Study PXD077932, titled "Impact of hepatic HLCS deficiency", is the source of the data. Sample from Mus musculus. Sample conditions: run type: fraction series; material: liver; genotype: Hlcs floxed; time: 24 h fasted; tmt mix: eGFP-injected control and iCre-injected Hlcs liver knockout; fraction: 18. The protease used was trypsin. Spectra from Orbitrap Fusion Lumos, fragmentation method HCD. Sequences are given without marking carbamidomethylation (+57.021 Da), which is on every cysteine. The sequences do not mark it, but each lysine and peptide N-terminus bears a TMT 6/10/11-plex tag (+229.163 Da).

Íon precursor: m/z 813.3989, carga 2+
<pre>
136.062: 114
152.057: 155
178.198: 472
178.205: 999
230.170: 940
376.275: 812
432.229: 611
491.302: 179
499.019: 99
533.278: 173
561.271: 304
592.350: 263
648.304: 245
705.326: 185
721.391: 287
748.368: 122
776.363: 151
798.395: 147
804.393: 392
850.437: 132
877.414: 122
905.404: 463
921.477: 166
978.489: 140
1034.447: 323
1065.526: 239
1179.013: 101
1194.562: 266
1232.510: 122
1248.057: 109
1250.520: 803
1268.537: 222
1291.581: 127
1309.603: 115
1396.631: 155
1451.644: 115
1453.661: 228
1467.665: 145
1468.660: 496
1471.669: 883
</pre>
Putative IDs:
* SDESGAEETDK | 0.99
PTMs: only the fixed ones | Formula: C60[13C]8H110N14[15N]2O29 | Calculated mass: 1624.7834 Da | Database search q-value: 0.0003 | Source protein: THO complex subunit 2 (Thoc2, B1AZI6) | Protein positions: 1219-1229 | Organism: Mus musculus | Measured neutral mass: 1624.783 Da
Identified fragments: 230.170 tag ion | 376.275 y(1) | 432.229 b(2) | 491.302 y(2) | 533.278 a(3) | 561.271 b(3) | 592.350 y(3) | 648.304 b(4) | 705.326 b(5) | 721.391 y(4) | 748.368 a(6) | 776.363 b(6) | 804.393 prec-H2O²⁺ | 850.437 y(5) | 877.414 a(7) | 905.404 b(7) | 921.477 y(6) | 978.489 y(7) | 1034.447 b(8) | 1065.526 y(8) | 1194.562 y(9) | 1232.510 b(10)-H2O | 1250.520 b(10) | 1291.581 y(10)-H2O | 1309.603 y(10)